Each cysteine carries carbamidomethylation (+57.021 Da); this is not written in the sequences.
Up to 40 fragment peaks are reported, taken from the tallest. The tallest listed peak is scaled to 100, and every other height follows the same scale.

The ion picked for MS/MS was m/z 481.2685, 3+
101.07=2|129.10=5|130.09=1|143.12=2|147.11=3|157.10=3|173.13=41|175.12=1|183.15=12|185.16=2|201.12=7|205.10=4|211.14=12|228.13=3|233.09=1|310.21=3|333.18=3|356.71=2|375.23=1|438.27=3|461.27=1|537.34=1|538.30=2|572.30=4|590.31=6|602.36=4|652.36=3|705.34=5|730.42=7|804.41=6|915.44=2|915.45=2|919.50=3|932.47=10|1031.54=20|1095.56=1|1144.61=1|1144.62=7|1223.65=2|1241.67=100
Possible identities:
1. SLPLVQVDEKGEK (confident)
Modified residues: none; Elemental formula: C63H108N16O22; Precursor error: +0.9 ppm; Explained intensity: 87%; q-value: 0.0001; Protein match: La-related protein 4B (LARP4B, Q92615); Position in protein: 216-228; Measured neutral mass: 1440.784 Da; Order not fixed by the main ion series: S1-L2, G11-E12
Interpreted peaks: 1241.67: y11, 173.13: a2, 1031.54: y9, 211.14: LP internal, 183.15: LP-CO internal, 932.47: y8, 1144.62: y10, 201.12: b2, 804.41: y7, 590.31: y5, 129.10: y1-H2O, 705.34: y6, 572.30: y5-H2O, 310.21: PLV internal, 438.27: PLVQ internal, 652.36: PLVQVD internal, 228.13: VQ internal, 147.11: y1, 333.18: y3, 101.07: immonium Q, 915.44: y8-NH3, 461.27: y4, 130.09: y1-NH3, 537.34: PLVQV internal

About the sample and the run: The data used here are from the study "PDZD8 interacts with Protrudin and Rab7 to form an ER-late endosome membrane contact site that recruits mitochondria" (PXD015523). The sample originates from Homo sapiens. Sample details: strain: HCT116; material: cells; treatment: DSP crosslinking; extract: immunoprecipitation, on-bead tryptic digest. The peptides result from digestion with trypsin. Instrument for these spectra: Q Exactive Plus. Where isotope peaks gave a fragment's charge, it was converted to its singly charged m/z.